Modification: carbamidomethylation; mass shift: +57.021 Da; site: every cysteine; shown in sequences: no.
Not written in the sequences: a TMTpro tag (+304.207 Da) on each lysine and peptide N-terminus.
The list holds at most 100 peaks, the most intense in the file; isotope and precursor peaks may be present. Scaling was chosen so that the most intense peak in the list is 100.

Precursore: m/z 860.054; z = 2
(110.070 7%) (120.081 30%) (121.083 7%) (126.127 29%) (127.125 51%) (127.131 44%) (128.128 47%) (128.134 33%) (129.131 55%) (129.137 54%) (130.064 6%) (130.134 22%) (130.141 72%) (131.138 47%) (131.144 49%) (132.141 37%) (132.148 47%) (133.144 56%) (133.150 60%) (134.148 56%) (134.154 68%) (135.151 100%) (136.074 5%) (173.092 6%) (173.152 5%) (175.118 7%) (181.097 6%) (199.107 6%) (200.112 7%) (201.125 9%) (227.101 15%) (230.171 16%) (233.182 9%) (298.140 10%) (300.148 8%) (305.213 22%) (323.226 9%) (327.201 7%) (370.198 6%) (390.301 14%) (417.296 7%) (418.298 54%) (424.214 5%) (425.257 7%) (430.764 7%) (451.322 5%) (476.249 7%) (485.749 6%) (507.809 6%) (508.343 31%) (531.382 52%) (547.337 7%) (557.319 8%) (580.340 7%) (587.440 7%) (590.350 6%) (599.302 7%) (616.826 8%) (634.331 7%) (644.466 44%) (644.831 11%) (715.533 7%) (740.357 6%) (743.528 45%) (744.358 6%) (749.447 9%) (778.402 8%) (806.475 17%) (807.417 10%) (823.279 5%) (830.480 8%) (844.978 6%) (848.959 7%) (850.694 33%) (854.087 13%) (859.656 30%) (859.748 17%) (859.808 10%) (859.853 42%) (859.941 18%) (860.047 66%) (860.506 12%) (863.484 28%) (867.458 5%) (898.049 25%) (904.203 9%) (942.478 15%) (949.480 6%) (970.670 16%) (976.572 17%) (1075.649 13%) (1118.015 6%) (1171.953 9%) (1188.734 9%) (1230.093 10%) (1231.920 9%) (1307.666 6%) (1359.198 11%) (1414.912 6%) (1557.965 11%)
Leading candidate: IILVIGGPGSGK
Assignment confidence: 99%
PTMs: only the fixed ones | Chemical formula: C67[13C]14H141N15[15N]4O20 | Calculated mass: 1718.0951 Da | Matched intensity: 65% | Bond coverage: 9 of 11 | Source protein: Adenylate kinase isoenzyme 5 (AK5, Q9Y6K8) | Residues: 134-145 | Residues the ladder does not order: P8-S10
Peaks accounted for: 126.127 tag reporter, 127.125 tag reporter, 127.131 tag reporter, 128.128 tag reporter, 128.134 tag reporter, 129.131 tag reporter, 129.137 tag reporter, 130.134 tag reporter, 130.141 tag reporter, 131.138 tag reporter, 131.144 tag reporter, 132.141 tag reporter, 132.148 tag reporter, 133.144 tag reporter, 133.150 tag reporter, 134.148 tag reporter, 134.154 tag reporter, 135.151 tag reporter, 305.213 whole tag, 327.201 internal VIGG, 390.301 a1, 418.298 b1, 451.322 y1, 508.343 y2, 531.382 b2, 644.466 b3, 743.528 b4, 749.447 y5, 806.475 y6, 863.484 y7, 970.670 b7, 976.572 y8, 1075.649 y9, 1188.734 y10

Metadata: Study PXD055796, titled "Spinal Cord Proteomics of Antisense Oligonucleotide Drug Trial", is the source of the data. Organism: Homo sapiens. Experimental condition: run type: fraction series; material: spinal cord tissue; extract: high-pH reversed-phase peptide fraction; fraction: 54. Enzyme used for proteolysis: trypsin. Recorded with HCD fragmentation (instrument: Orbitrap Astral).